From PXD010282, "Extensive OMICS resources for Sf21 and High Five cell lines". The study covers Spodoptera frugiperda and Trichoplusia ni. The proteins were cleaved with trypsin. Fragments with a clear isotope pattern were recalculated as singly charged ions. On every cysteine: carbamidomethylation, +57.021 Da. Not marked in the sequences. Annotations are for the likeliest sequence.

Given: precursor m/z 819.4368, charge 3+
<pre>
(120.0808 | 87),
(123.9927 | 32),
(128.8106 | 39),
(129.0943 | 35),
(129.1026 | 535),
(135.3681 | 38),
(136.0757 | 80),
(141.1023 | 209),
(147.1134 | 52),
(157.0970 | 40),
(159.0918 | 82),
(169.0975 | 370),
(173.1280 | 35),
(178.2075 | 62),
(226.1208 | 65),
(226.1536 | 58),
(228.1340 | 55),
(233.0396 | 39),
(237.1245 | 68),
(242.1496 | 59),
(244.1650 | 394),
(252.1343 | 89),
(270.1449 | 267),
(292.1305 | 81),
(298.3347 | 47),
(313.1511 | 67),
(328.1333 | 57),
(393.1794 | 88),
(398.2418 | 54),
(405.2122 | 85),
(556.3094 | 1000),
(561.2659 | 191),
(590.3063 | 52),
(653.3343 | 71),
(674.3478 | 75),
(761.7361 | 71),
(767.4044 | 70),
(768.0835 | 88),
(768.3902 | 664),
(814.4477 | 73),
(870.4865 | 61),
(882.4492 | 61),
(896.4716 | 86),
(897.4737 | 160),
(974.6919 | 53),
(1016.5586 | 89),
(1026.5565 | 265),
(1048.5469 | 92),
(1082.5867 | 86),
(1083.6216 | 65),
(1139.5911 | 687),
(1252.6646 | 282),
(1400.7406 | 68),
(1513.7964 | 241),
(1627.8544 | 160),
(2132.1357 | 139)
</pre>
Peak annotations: {"147.1134": "y1 +K", "244.1650": "y2 +P", "556.3094": "y5 +PSQ", "768.3902": "y7 +PD", "896.4716": "y8 +K", "1139.5911": "y10 +GW", "1252.6646": "y11 +L", "1513.7964": "y13 +NF", "870.4865": "y15(2+) +II", "2132.1357": "y18 +TYQ", "767.4044": "y20(3+) +PA", "157.0970": "b2 +GV", "270.1449": "y5-NH3(2+)", "653.3343": "y6-H2O", "129.1026": "a2", "226.1536": "a3", "141.1023": "int(PA-CO)", "169.0975": "int(PA)", "226.1208": "int(QP)", "228.1340": "int(IN)", "242.1496": "int(QI)", "292.1305": "int(YQ)", "313.1511": "int(PSQ)", "393.1794": "int(TYQ)", "405.2122": "int(YQI)", "561.2659": "int(PATYQ)", "674.3478": "int(PATYQI)", "120.0808": "imm(F)", "136.0757": "imm(Y)", "159.0918": "imm(W)"}
Putative peptide: GVPATYQIINFLGWKPDPSQPK
How sure: 99%
Other candidates: none
Matched intensity: 76%
Bond coverage: 11 of 21
Protein's organism: Trichoplusia ni
Observed mass: 2455.289 Da
Order not fixed by the main ion series: G1-V2, P3-A4, T5-Q7, N10-F11, G13-W14, P16-D17, P18-Q20